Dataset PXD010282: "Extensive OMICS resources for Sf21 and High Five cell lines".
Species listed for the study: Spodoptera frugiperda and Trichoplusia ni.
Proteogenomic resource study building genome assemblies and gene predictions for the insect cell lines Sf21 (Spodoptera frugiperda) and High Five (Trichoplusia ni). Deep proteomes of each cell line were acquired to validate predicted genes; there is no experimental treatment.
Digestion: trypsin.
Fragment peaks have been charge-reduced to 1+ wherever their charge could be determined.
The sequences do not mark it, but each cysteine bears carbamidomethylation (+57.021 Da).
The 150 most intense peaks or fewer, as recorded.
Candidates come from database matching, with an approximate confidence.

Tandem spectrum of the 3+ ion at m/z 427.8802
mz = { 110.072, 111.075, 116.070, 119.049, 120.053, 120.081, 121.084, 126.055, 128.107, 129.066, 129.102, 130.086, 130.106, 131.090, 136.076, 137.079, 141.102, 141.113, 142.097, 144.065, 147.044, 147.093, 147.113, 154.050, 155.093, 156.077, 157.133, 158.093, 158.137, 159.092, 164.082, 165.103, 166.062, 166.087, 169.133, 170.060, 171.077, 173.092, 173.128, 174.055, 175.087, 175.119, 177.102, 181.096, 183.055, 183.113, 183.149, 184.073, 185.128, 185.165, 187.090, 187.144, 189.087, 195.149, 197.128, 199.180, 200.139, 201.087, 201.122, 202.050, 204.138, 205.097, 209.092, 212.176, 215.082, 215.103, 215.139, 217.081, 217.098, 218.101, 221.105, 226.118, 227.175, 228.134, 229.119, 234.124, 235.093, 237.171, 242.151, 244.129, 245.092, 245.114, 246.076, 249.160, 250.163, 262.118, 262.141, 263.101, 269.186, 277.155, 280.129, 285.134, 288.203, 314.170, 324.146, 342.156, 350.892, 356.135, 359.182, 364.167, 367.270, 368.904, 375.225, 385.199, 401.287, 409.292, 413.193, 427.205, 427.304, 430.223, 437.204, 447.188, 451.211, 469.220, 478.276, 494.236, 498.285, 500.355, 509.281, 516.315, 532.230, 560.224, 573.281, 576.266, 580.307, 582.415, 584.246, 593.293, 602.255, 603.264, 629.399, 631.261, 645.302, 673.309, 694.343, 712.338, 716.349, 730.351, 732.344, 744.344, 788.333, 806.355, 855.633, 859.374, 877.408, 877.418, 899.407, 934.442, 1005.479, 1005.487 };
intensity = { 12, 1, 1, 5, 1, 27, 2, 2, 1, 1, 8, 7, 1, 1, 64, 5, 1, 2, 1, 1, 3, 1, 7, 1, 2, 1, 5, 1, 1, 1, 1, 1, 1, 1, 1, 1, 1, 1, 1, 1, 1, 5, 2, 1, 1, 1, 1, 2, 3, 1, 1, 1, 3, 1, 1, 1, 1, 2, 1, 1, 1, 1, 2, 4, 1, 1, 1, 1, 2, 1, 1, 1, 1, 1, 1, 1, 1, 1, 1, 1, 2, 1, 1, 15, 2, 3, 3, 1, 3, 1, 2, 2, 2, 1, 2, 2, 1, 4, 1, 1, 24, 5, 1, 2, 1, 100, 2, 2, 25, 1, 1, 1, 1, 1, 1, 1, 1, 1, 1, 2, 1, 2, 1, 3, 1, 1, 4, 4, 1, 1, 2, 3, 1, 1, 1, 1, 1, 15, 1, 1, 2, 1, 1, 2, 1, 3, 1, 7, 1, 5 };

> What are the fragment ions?
147.113 y1 +K, 262.141 y2 +D, 375.225 y3 +L, 593.293 y4 +W[Dioxidation], 730.351 y5 +H, 877.418 y6 +F, 934.442 y7 +G, 1005.479 y8 +A, 277.155 b2 +YL, 129.102 y1-H2O, 130.086 y1-NH3, 244.129 y2-H2O, 245.114 y2-NH3, 576.266 y4-NH3, 712.338 y5-H2O, 494.236 y8-H2O 2+, 249.160 a2, 129.066 int. AG, 157.133 int. LA-CO, 177.102 int. GF-CO, 185.128 int. LA, 201.122 int. LD-CO, 205.097 int. GF, 229.119 int. LD, 242.151 int. LAG, 285.134 int. FH, 342.156 int. GFH, 356.135 int. HW[Dioxidation], 413.193 int. AGFH, 447.188 int. W[Dioxidation]LD, 469.220 int. HW[Dioxidation]L, 560.224 int. GFHW[Dioxidation], 584.246 int. HW[Dioxidation]LD, 110.072 imm(H), 120.081 imm(F), 136.076 imm(Y), 159.092 imm(W), 111.075 imm(H) iso1, 121.084 imm(F) iso1, 130.106 y1-H2O iso1, 131.090 y1-NH3 iso1, 137.079 imm(Y) iso1, 158.137 int. LA-CO iso1, 250.163 a2 iso1

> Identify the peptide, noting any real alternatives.
YLAGFHW[Dioxidation]LDK (90%)

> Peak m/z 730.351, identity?
The ion y5 accounts for m/z 730.351: the last 5 residues (HWLDK), charge 1+.

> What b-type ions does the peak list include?
b2.